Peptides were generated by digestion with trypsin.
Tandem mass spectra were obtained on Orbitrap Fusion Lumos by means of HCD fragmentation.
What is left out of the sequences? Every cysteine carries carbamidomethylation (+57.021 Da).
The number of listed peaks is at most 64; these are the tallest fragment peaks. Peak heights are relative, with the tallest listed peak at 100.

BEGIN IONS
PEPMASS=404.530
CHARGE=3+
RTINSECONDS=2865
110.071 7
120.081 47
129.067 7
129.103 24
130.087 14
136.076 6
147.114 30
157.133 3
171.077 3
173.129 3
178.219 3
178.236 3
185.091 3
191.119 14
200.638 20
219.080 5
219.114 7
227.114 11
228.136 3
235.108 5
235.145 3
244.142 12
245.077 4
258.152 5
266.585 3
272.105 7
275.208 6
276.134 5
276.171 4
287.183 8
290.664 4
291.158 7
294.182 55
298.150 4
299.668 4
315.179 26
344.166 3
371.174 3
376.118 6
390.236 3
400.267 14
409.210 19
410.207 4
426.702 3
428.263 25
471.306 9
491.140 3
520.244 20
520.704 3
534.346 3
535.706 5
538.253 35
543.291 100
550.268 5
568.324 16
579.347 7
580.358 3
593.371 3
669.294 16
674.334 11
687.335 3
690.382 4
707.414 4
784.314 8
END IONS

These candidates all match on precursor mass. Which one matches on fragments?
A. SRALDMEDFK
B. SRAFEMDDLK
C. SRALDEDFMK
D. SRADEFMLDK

Select A (SRALDMEDFK). Matched b and y ions by option: 11 for A, 3 for B, 7 for C and 3 for D.

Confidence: 0.99
Ion assignments:
| m/z | ion |
|---|---|
| 147.11 | y1 |
| 294.18 | y2 |
| 409.21 | y3 |
| 538.25 | y4 |
| 669.29 | y5 |
| 784.31 | y6 |
| 244.14 | b2 |
| 315.18 | b3 |
| 428.26 | b4 |
| 543.29 | b5 |
| 674.33 | b6 |
| 129.10 | y1-H2O |
| 130.09 | y1-NH3 |
| 276.17 | y2-H2O |
| 520.24 | y4-H2O |
| 227.11 | b2-NH3 |
| 298.15 | b3-NH3 |
| 287.18 | a3 |
| 400.27 | a4 |
| 245.08 | int(ED) |
| 376.12 | int(DME) |
| 120.08 | immonium F |